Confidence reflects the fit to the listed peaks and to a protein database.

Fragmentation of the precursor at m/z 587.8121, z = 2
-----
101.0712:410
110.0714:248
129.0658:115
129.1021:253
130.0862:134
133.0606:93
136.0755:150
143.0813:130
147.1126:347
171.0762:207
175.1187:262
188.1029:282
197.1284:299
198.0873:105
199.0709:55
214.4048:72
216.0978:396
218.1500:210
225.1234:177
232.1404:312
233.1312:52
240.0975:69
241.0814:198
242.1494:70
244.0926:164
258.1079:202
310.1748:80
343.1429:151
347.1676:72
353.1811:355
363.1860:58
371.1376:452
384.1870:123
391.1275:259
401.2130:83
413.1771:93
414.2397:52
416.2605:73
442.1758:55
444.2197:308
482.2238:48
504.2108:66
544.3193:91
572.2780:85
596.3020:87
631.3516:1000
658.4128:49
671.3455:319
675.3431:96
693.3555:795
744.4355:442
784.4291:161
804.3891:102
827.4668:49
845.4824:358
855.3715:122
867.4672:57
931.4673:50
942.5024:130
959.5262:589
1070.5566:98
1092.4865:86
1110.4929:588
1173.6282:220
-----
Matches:
1. NTNTISQQLR 0.99
Elemental formula: C47H83N17O18
Monoisotopic mass: 1173.6102 Da
Precursor error: -0.5 ppm
Explained intensity: 34%
Explained peaks: 101.0712 imm(Q), 175.1187 y1, 188.1029 a2, 198.0873 b2-H2O, 199.0709 b2-NH3, 216.0978 b2, 413.1771 b4-H2O, 414.2397 y7-H2O++, 416.2605 y3, 544.3193 y4, 631.3516 y5, 744.4355 y6, 827.4668 y7-H2O, 845.4824 y7, 942.5024 y8-NH3, 959.5262 y8

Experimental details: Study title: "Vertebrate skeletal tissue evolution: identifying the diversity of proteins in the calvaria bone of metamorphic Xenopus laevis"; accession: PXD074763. The sample derives from Xenopus laevis. Stage NF60 calvaria cleaned with collagenase/trypsin and dried, chondroitinase-treated, then extracted sequentially with 4 M guanidine (E1) and 0.5 M EDTA (E2). SP3 cleanup and trypsin digestion, reversed-phase nanoLC on UltiMate 3000 with Q Exactive HF-X, HCD. Conditions of this sample: material: calvaria bone (frontoparietal); time: stage NF60 (metamorphic tadpole). Protein digestion was performed with trypsin. Acquired on Q Exactive HF-X. Multiply charged fragments may be listed at their singly charged m/z, since the data were charge-deconvoluted.